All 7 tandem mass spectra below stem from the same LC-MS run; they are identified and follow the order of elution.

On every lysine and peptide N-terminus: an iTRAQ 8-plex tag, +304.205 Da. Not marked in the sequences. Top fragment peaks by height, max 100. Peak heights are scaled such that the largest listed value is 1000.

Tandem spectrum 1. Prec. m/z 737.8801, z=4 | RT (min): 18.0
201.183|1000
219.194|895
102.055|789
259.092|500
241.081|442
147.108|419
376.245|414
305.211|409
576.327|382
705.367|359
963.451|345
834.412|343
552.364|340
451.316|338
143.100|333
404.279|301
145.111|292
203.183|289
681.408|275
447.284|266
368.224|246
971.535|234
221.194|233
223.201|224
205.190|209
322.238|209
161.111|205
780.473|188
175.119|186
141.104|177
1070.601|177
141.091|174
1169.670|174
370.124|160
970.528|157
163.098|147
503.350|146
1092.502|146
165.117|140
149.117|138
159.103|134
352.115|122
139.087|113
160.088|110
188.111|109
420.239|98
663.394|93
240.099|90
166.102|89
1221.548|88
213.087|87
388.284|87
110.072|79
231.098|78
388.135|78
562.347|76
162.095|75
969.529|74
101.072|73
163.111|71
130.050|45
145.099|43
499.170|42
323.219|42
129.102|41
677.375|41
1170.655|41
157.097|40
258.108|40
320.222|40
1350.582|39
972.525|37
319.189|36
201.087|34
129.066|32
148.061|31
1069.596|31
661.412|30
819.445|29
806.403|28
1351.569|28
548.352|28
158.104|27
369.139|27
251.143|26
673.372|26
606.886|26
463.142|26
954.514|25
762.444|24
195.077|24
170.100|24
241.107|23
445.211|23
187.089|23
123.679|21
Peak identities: 451.316 (y1 +K), 552.364 (y2 +T), 681.408 (y3 +E), 780.473 (y4 +V), 606.886 (y5²⁺ +K), 376.245 (b1 +A), 447.284 (b2 +A), 576.327 (b3 +E), 705.367 (b4 +E), 834.412 (b5 +E), 963.451 (b6 +E), 1092.502 (b7 +E), 1221.548 (b8 +E), 1350.582 (b9 +E), 663.394 (y3-H2O), 677.375 (a4), 370.124 (int. EEE-H2O), 388.135 (int. EEE), 661.412 (int. EKV), 819.445 (int. EQEK), 101.072 (immonium Q), 102.055 (immonium E), 305.211 (tag ion)
Interpretation: AAEEEEEEEEQEKVETK (almost certain)
Mass error: -0.0 ppm | Protein's organism: Acanthochromis polyacanthus | Observed mass: 2947.491 Da | Order taken from the database: E10-E12

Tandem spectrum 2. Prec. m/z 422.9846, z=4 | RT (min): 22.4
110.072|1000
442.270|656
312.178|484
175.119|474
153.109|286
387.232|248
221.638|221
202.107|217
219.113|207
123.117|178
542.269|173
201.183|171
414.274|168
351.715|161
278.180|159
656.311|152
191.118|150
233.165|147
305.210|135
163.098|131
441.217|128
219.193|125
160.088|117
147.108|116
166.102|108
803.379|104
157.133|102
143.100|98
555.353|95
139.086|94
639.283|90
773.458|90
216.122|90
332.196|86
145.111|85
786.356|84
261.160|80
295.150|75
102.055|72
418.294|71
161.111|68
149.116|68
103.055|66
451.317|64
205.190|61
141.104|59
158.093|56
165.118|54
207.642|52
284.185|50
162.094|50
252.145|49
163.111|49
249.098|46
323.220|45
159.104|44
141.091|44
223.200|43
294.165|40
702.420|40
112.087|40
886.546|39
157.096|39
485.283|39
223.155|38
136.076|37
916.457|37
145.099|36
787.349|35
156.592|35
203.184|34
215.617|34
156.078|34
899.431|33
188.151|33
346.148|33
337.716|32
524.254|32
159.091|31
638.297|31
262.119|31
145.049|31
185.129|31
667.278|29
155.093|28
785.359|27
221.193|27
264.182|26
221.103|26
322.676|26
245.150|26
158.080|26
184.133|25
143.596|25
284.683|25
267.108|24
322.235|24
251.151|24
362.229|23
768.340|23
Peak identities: 175.119 (y1 +R), 312.178 (y2 +H), 156.592 (y2²⁺), 441.217 (y3 +E), 542.269 (y4 +T), 656.311 (y5 +N), 803.379 (y6 +F), 916.457 (y7 +L), 442.270 (b1 +H), 221.638 (b1²⁺), 555.353 (b2 +I), 278.180 (b2²⁺), 702.420 (b3 +F), 351.715 (b3²⁺), 773.458 (b4 +A), 387.232 (b4²⁺), 886.546 (b5 +L), 158.093 (y1-NH3), 294.165 (y2-H2O), 295.150 (y2-NH3), 524.254 (y4-H2O), 638.297 (y5-H2O), 639.283 (y5-NH3), 785.359 (y6-H2O), 786.356 (y6-NH3), 899.431 (y7-NH3), 414.274 (a1), 157.133 (int. AL-CO), 185.129 (int. AL), 191.118 (int. FA-CO), 219.113 (int. FA), 233.165 (int. IF-CO), 249.098 (int. EH-H2O), 261.160 (int. IF), 262.119 (int. FN), 267.108 (int. EH), 332.196 (int. IFA), 102.055 (immonium E), 110.072 (immonium H), 112.087 (immonium R-NH3), 305.210 (tag ion)
Interpretation: HIFALFNTEHR (almost certain)
Mass error: -0.5 ppm | Protein's organism: Acanthochromis polyacanthus | Observed mass: 1687.909 Da | Order taken from the database: none

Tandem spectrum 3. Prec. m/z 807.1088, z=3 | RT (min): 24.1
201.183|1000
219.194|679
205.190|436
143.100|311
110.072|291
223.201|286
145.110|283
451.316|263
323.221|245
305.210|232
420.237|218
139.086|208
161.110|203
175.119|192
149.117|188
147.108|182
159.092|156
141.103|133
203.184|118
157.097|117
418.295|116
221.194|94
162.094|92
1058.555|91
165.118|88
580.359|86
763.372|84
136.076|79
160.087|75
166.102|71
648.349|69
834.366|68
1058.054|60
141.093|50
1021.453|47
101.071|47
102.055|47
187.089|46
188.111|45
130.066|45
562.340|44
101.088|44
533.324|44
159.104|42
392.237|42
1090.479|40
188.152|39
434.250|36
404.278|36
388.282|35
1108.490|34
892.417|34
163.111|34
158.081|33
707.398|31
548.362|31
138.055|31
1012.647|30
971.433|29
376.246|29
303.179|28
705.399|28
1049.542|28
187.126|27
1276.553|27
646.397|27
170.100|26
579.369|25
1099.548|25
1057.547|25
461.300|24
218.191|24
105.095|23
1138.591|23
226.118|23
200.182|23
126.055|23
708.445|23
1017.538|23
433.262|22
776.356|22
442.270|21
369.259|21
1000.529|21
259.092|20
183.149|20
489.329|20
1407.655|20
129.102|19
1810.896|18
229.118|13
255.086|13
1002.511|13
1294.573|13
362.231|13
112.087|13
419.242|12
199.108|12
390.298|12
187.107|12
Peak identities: 451.316 (y1 +K), 580.359 (y2 +E), 1012.647 (y3 +K), 1000.529 (y11²⁺), 420.237 (b1 +D), 533.324 (b2 +L), 648.349 (b3 +D), 763.372 (b4 +D), 892.417 (b5 +E), 1021.453 (b6 +E), 1108.490 (b7 +S), 1294.573 (b8 +W), 1407.655 (b9 +I), 562.340 (y2-H2O), 1090.479 (b7-H2O), 1276.553 (b8-H2O), 102.055 (immonium E), 159.092 (immonium W), 305.210 (tag ion)
Interpretation: DLDDEESWIKEK (highly likely)
Mass error: -0.0 ppm | Protein's organism: Acanthochromis polyacanthus | Observed mass: 2418.305 Da | Order taken from the database: none

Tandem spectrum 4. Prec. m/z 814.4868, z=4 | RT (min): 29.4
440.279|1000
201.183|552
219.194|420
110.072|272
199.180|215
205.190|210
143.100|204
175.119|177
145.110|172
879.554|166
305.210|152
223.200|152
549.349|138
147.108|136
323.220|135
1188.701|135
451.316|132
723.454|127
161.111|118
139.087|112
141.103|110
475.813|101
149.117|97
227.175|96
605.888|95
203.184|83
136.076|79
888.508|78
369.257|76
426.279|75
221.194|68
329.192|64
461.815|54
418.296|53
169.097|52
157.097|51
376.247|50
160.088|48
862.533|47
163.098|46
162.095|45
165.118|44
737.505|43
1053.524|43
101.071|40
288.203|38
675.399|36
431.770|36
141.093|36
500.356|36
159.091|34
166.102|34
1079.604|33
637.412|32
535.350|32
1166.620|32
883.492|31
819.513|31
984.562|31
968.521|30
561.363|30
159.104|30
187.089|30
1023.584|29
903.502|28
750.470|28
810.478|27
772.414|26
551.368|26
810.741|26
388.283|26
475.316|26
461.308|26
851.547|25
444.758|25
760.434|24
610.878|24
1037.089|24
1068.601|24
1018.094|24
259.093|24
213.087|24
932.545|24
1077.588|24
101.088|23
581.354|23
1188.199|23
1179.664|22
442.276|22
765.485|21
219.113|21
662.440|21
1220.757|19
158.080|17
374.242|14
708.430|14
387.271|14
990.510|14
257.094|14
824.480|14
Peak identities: 175.119 (y1 +R), 329.192 (y3 +PG), 879.554 (y8), 440.279 (y8²⁺), 1220.757 (y11 +IID), 610.878 (y11²⁺), 737.505 (b1 +K), 369.257 (b1²⁺), 851.547 (b2 +N), 426.279 (b2²⁺), 475.813 (b3²⁺ +V), 549.349 (b4²⁺ +F), 605.888 (b5²⁺ +I), 662.440 (b6²⁺ +I), 1018.094 (b13²⁺), 1188.701 (b16²⁺ +IID), 581.354 (y5-NH3), 765.485 (y7-NH3), 862.533 (y8-NH3), 431.770 (y8-NH3²⁺), 374.242 (int. FII), 551.368 (int. PAILR), 305.210 (tag ion)
Interpretation: KNVFIIGATNRPDIIDPAILRPGR (highly likely)
Mass error: -1.7 ppm | Protein's organism: Acanthochromis polyacanthus | Observed mass: 3253.918 Da | Order taken from the database: G7-D13, I14-D16, P17-R21, P22-G23

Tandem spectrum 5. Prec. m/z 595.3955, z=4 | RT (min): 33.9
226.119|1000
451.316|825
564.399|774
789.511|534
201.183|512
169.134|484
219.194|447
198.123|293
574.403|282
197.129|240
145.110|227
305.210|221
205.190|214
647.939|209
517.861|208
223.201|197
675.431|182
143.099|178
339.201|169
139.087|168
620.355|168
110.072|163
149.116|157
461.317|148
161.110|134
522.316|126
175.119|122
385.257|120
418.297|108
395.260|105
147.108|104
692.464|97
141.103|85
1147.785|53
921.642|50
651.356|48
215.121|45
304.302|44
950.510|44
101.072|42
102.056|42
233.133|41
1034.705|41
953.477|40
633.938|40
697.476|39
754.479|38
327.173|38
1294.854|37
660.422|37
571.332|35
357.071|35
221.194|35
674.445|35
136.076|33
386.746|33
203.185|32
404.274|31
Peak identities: 451.316 (y1 +K), 564.399 (y2 +L), 692.464 (y3 +Q), 789.511 (y4 +P), 395.260 (y4²⁺), 921.642 (b3 +KAI), 461.317 (b3²⁺), 1034.705 (b4 +I), 517.861 (b4²⁺), 1147.785 (b5 +I), 574.403 (b5²⁺), 1294.854 (b6 +F), 647.939 (b6²⁺), 697.476 (b7²⁺ +V), 674.445 (y3-H2O), 675.431 (y3-NH3), 386.746 (y4-NH3²⁺), 339.201 (int. PQL), 101.072 (immonium Q), 305.210 (tag ion)
Interpretation: KAIIIFVPVPQLK (almost certain)
Mass error: -2.7 ppm | Protein's organism: Acanthochromis polyacanthus | Observed mass: 2377.553 Da | Order taken from the database: K1-I3, P8-V9

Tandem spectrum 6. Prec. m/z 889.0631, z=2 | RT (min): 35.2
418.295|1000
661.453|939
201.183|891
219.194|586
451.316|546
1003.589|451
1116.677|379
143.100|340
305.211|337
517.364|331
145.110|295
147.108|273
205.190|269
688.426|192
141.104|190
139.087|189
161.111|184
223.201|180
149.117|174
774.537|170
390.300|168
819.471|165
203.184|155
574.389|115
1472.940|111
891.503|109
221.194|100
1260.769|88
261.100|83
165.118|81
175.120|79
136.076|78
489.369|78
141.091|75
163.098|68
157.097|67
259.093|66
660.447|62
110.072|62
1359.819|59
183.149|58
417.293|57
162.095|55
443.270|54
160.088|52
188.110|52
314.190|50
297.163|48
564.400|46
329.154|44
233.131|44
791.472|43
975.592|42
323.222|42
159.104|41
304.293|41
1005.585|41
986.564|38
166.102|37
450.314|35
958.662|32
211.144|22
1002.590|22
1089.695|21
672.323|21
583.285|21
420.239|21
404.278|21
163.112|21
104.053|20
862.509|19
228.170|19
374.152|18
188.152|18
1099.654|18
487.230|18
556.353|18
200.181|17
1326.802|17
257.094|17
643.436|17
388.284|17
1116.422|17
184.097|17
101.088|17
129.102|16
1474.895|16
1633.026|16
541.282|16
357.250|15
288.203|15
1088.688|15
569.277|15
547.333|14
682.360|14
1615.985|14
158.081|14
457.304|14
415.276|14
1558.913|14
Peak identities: 451.316 (y1 +K), 564.400 (y2 +L), 661.453 (y3 +P), 774.537 (y4 +L), 958.662 (y6 +AL), 1089.695 (y7 +M), 1260.769 (y9 +GN), 1359.819 (y10 +V), 418.295 (b1 +L), 517.364 (b2 +V), 574.389 (b3 +G), 688.426 (b4 +N), 819.471 (b5 +M), 1003.589 (b7 +AL), 1116.677 (b8 +L), 1326.802 (b10 +PL), 986.564 (b7-NH3), 1099.654 (b8-NH3), 390.300 (a1), 489.369 (a2), 791.472 (a5), 975.592 (a7), 129.102 (int. VG-CO), 157.097 (int. VG), 183.149 (int. LP-CO), 211.144 (int. LP), 104.053 (immonium M), 305.211 (tag ion)
Interpretation: LVGNMALLPLK (almost certain)
Mass error: -2.3 ppm | Protein's organism: Acanthochromis polyacanthus | Observed mass: 1776.112 Da | Order taken from the database: A6-L7

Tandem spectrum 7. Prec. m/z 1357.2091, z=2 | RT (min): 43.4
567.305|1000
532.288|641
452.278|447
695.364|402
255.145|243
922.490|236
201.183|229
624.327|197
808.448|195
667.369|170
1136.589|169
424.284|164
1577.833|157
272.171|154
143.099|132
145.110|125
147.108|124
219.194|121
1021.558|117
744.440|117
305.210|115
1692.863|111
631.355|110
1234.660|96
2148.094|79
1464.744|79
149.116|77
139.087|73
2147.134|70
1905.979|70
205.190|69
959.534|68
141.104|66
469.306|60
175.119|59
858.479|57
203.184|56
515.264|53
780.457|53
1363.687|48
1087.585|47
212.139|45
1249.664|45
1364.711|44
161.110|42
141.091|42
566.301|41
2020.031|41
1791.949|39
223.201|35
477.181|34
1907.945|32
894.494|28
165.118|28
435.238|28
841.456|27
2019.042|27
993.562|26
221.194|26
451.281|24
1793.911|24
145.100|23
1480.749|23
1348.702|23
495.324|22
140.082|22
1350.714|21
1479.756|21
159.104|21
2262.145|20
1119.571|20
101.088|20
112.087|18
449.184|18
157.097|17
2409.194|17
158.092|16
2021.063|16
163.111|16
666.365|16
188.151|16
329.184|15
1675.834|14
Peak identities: 175.119 (y1 +R), 272.171 (y2 +P), 435.238 (y3 +Y), 532.288 (y4 +P), 631.355 (y5 +V), 744.440 (y6 +L), 858.479 (y7 +N), 959.534 (y8 +T), 1087.585 (y9 +Q), 1234.660 (y10 +F), 1363.687 (y11 +E), 1464.744 (y12 +T), 1577.833 (y13 +L), 1692.863 (y14 +D), 1791.949 (y15 +V), 1905.979 (y16 +N), 2019.042 (y17 +L), 2147.134 (y19 +GA), 2262.145 (y20 +D), 452.278 (b1 +F), 567.305 (b2 +D), 624.327 (b3 +G), 695.364 (b4 +A), 808.448 (b5 +L), 922.490 (b6 +N), 1021.558 (b7 +V), 1136.589 (b8 +D), 1249.664 (b9 +L), 1350.714 (b10 +T), 1479.756 (b11 +E), 158.092 (y1-NH3), 255.145 (y2-NH3), 515.264 (y4-NH3), 841.456 (y7-NH3), 1675.834 (y14-NH3), 1119.571 (b8-NH3), 424.284 (a1), 667.369 (a4), 780.457 (a5), 894.494 (a6), 993.562 (a7), 1348.702 (precursor-NH3²⁺), 329.184 (int. TNL), 112.087 (immonium R-NH3), 305.210 (tag ion), 1480.749 (b11+i), 2020.031 (y17+i)
Interpretation: FDGALNVDLTEFQTNLVPYPR (almost certain)
Mass error: -1.1 ppm | Observed mass: 2712.404 Da | Order taken from the database: none

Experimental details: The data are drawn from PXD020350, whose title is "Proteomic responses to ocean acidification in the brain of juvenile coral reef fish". The sample analysed here came from Acanthochromis polyacanthus. Whole brain proteins from AllPrep flow-through, acetone precipitated, urea lysis, trypsin digestion, Sep-Pak desalting, iTRAQ 8-plex labelling of pooled samples, SCX fractionation into 15 fractions, nanoLC-MS/MS on Q Exactive HF, positive mode, top-10 HCD, three technical replicates. Sample details: material: whole brain; time: juvenile, 5 weeks old; extract: protein, tryptic peptides, SCX fractionated; mixed channels: control and elevated CO2 (short-term, long-term, inter-generational) for sensitive and tolerant parental phenotypes. The proteins were cleaved with trypsin. Acquired on Q Exactive HF.